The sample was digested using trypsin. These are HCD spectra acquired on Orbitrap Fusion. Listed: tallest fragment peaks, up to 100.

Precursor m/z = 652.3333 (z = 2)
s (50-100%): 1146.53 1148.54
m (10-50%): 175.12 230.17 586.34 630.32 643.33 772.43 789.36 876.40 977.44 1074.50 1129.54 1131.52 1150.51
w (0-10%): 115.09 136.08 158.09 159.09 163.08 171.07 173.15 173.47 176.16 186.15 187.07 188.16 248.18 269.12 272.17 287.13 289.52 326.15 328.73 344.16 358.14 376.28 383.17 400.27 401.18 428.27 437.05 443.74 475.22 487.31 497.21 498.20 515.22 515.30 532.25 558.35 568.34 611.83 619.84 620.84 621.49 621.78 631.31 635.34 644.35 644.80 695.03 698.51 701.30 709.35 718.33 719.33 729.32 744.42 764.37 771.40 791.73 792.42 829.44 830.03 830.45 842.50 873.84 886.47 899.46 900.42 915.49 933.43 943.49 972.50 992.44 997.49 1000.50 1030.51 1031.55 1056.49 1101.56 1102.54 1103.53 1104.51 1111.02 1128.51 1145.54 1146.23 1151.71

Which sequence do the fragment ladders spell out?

The precursor sits at m/z 652.3333 with charge 2+, so the neutral mass is 1302.652 Da.

y ladder, starting at 19.018 for water plus a proton, read from the C-terminus:
y1 175.12: +156.10 = R
y(n) 475.22: +300.10 = residues not identified by this step
y(n) 532.25: +57.03 = G
y(n) 718.33: +186.08 = W
y(n) 789.36: +71.03 = A
y(n) 876.40: +87.04 = S
y(n) 977.44: +101.04 = T
Between the last y ion and the whole peptide (MH+): 326.22 = P with the terminal +229.16

b ladder, read from the N-terminal end, beginning with a proton (1.007):
b2 428.27: +427.26 = possibly P + T, after taking off the terminal +229.16 (order not shown)
b3 515.30: +87.03 = S
b4 586.34: +71.04 = A
b5 772.43: +186.09 = W
b6 829.44: +57.01 = G
b7 886.47: +57.03 = G
b8 943.49: +57.02 = G
b9 1000.50: +57.01 = G
b10 1129.54: +129.04 = E
Step from the final b ion to the whole peptide (MH+ - H2O): 156.11 = R

The spectrum matches [TMT6plex]-PTSAWGGGGER, whose calculated mass is 1302.652 Da.

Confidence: 99%
What each peak is:
  175.12 y1
  475.22 y5
  532.25 y6
  718.33 y7
  789.36 y8
  876.40 y9
  977.44 y10
  428.27 b2
  515.30 b3
  586.34 b4
  772.43 b5
  829.44 b6
  886.47 b7
  943.49 b8
  1000.50 b9
  1129.54 b10
  158.09 y1-NH3
  287.13 y2-NH3
  344.16 y3-NH3
  401.18 y4-NH3
  515.22 y6-NH3
  701.30 y7-NH3
  568.34 b4-H2O
  400.27 a2
  487.31 a3
  558.35 a4
  744.42 a5
  915.49 a8
  643.33 parent-H2O²⁺
  159.09 imm. W
  230.17 cleaved tag